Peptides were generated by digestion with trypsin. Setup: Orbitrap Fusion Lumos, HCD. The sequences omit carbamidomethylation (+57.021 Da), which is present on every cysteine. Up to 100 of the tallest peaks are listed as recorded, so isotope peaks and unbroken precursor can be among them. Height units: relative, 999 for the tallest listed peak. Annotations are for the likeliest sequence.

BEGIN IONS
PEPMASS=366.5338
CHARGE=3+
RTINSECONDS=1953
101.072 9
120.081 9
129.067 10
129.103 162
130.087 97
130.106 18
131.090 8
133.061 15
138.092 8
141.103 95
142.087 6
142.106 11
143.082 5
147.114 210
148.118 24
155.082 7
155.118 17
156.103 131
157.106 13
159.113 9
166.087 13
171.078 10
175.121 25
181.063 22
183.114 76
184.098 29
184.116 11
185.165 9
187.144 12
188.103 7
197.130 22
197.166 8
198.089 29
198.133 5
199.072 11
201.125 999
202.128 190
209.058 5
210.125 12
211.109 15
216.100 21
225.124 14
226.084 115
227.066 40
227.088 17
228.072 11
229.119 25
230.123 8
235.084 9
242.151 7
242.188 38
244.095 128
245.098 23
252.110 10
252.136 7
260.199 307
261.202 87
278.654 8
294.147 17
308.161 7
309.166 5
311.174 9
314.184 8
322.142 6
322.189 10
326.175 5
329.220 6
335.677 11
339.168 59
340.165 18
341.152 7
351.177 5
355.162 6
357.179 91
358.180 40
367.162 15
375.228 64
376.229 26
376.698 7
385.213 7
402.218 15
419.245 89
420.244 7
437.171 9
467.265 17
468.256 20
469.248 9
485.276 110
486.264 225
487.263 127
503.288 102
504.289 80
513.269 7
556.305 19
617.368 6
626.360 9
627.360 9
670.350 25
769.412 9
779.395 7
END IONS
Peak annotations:
- 120.081: imm F
- 175.121: y1
- 188.103: a2
- 198.089: b2-H2O
- 199.072: b2-NH3
- 210.125: y3 2+
- 216.100: b2
- 278.654: y4 2+
- 311.174: b3-H2O
- 322.189: y2
- 335.677: y5 2+
- 376.698: y6-NH3 2+
- 385.213: y6 2+
- 402.218: y3-NH3
- 419.245: y3
- 420.244: y3 13C
- 556.305: y4
- 670.350: y5
- 769.412: y6
What it could be:
1. NTLVNHPFR	fairly confident
Mods: none | Elemental formula: C49H76N16O13 | Calculated mass: 1096.5778 Da | Mass error: +1.6 ppm | Neutral mass: 1096.580 Da | Order not fixed by the main ion series: N1-T2